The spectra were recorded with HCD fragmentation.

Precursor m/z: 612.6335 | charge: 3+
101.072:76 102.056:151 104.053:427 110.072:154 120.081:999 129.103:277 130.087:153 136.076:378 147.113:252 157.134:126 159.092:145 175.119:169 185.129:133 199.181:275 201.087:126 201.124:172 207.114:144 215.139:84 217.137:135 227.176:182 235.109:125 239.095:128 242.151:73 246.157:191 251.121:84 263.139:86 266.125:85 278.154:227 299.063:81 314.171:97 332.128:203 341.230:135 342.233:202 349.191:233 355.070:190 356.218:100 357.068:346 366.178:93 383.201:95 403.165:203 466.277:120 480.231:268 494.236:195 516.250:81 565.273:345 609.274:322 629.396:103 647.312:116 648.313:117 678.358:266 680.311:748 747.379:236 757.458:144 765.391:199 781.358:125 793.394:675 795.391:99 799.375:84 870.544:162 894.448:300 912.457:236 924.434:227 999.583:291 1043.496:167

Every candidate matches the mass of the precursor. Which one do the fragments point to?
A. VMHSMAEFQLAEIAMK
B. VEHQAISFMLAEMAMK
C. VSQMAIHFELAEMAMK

B fits best. Matches (b and y ions) = 3 for A, 16 for B and 8 for C.

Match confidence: confident
Ion assignments:
Q immonium: 101.072
E immonium: 102.056
M immonium: 104.053
H immonium: 110.072
F immonium: 120.081
y1-18: 129.103
y1-17: 130.087
y1: 147.113
internal AI-28: 157.134
internal AI: 185.129
internal AE: 201.087
a2: 201.124
internal SF-28: 207.114
internal SF: 235.109
internal HQ: 266.125
y2: 278.154
internal LAE: 314.171
internal AEM: 332.128
y3: 349.191
b3: 366.178
b7^2: 383.201
internal AEMA: 403.165
y4: 480.231
b4: 494.236
b5: 565.273
y5: 609.274
b6: 678.358
y6: 680.311
b7-18: 747.379
b7: 765.391
y7: 793.394
y14-18^2: 795.391
b8-18: 894.448
b8: 912.457
y8: 924.434
b9: 1043.496